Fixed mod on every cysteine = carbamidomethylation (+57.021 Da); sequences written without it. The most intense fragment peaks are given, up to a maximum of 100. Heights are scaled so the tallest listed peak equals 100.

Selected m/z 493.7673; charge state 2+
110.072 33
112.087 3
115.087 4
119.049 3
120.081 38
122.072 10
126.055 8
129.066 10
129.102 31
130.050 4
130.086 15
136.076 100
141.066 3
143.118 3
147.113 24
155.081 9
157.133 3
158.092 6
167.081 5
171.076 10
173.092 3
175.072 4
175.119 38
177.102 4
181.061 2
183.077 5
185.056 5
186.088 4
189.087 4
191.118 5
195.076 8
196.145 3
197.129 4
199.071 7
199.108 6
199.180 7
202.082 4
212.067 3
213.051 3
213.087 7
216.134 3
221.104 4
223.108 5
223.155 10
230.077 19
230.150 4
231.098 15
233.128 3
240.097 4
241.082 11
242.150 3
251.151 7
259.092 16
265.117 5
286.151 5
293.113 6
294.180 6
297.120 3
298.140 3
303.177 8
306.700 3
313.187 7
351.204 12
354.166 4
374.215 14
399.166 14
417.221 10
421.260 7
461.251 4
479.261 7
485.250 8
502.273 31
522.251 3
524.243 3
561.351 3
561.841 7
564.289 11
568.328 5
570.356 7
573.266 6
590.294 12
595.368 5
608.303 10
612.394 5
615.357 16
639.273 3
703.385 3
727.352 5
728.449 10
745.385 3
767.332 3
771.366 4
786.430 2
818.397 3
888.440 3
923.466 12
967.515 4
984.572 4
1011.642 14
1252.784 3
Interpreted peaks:
| m/z | ion |
|---|---|
| 175.119 | y1 +R |
| 303.177 | y2 +Q |
| 374.215 | y3 +A |
| 502.273 | y4 +Q |
| 615.357 | y5 +I |
| 259.092 | b2 +EE |
| 158.092 | y1-NH3 |
| 286.151 | y2-NH3 |
| 241.082 | b2-H2O |
| 354.166 | b3-H2O |
| 231.098 | a2 |
| 485.250 | precursor-NH3^2 |
| 313.187 | internal IQA |
| 112.087 | R-NH3 immonium |
Interpretation: EELIQAQR, 50% / EELLQAQR, 50%
Measured neutral mass: 985.520 Da

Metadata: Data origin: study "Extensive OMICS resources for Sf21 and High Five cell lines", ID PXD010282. The study's record names Spodoptera frugiperda and Trichoplusia ni. Sample details: strain: Sf21; material: cells; extract: tryptic peptides, high pH reversed-phase prefractionated; method: MaxQuant Andromeda peak list, HCD FTMS. The digestion used trypsin. Fragment peaks have been charge-reduced to 1+ wherever their charge could be determined.